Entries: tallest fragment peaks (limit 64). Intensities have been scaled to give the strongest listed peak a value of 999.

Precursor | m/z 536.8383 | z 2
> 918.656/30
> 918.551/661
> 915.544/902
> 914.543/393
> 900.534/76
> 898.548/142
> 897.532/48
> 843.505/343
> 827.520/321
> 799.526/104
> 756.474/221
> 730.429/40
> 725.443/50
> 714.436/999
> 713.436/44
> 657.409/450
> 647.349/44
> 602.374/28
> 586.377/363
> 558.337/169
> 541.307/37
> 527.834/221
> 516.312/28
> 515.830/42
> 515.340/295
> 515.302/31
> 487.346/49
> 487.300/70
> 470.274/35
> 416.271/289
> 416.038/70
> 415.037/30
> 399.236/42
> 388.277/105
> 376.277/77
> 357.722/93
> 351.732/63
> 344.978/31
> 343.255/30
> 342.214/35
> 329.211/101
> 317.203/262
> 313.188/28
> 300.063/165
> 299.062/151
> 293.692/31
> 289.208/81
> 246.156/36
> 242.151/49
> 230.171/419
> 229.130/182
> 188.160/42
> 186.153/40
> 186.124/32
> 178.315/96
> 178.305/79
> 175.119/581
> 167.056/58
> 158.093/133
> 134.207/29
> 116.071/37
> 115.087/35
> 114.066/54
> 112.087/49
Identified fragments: 175.12 -> y1, 246.16 -> y2, 487.30 -> y5, 558.34 -> y6, 756.47 -> y8, 317.20 -> b1, 416.27 -> b2, 515.34 -> b3, 586.38 -> b4, 657.41 -> b5, 714.44 -> b6, 827.52 -> b7, 158.09 -> y1-17, 229.13 -> y2-17, 342.21 -> y3-17, 399.24 -> y4-17, 470.27 -> y5-17, 541.31 -> y6-17, 289.21 -> a1, 388.28 -> a2, 487.35 -> a3, 799.53 -> a7, 527.83 -> precursor-18(2+), 242.15 -> int(VAA), 313.19 -> int(AAGL), 112.09 -> R-17 immonium, 230.17 -> cleaved tag
Peptide matches:
  [TMT6plex]-SVVAAGLAR | 99%
Modifications: a TMT 6/10/11-plex tag on the N-terminus; Elemental formula: C44[13C]4H86N13[15N]O13; Calculated monoisotopic mass: 1071.6603 Da; Mass error: +1.6 ppm; Protein: S-adenosylmethionine synthase 3 (METK3, Q9SJL8); Location: 292-300; Observed mass: 1071.662 Da; Order not fixed by the main ion series: none

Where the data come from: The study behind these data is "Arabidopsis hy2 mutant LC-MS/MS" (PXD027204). The sample was taken from Arabidopsis thaliana. Conditions of this sample: strain: Col-4; material: seedlings; genotype: wild type; medium: half-strength Murashige and Skoog, 1% sucrose, agar; fraction: 5. The proteins underwent trypsin digestion. The instrument in this experiment was Orbitrap Fusion Lumos; ions were fragmented by HCD.